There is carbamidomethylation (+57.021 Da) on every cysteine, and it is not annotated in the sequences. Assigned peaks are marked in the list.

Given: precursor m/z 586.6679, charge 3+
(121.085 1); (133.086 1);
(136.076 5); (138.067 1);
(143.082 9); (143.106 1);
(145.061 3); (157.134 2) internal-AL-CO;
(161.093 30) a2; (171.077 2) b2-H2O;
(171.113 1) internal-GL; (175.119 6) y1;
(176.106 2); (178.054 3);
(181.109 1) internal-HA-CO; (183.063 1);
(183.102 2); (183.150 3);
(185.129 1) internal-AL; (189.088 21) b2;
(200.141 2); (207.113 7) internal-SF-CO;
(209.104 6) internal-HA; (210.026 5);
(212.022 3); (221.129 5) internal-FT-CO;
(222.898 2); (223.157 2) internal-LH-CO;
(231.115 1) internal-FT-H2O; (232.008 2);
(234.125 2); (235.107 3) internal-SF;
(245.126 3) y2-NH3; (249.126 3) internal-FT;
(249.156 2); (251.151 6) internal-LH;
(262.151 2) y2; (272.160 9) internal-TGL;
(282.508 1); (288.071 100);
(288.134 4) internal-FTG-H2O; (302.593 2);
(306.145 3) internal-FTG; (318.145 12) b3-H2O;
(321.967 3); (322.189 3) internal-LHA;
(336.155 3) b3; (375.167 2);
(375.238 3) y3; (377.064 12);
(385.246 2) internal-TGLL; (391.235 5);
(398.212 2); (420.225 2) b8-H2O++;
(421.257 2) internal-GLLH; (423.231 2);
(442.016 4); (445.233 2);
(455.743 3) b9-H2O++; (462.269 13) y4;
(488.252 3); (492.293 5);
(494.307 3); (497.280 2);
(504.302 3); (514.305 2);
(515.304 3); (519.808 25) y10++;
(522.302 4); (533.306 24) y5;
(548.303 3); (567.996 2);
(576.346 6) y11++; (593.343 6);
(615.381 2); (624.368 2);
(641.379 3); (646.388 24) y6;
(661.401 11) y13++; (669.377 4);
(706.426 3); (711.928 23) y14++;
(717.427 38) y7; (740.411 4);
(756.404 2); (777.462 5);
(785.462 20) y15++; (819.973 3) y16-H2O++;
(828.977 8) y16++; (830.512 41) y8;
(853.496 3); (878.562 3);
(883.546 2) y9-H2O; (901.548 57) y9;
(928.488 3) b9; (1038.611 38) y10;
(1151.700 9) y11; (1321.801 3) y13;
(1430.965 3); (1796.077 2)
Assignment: TSFTGLLHALALASLSR
Confidence: 0.99
Modified residues: none
Elemental formula: C79H132N22O23
Precursor mass error: -1.0 ppm
Explained intensity: 66%
Bonds covered: 15 of 16
Observed mass: 1756.982 Da

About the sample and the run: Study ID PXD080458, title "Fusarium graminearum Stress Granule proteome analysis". Sample organism: Fusarium graminearum. The sample: extract: stress granule-enriched fraction. The peptides result from digestion with trypsin. MS/MS acquired on Q Exactive.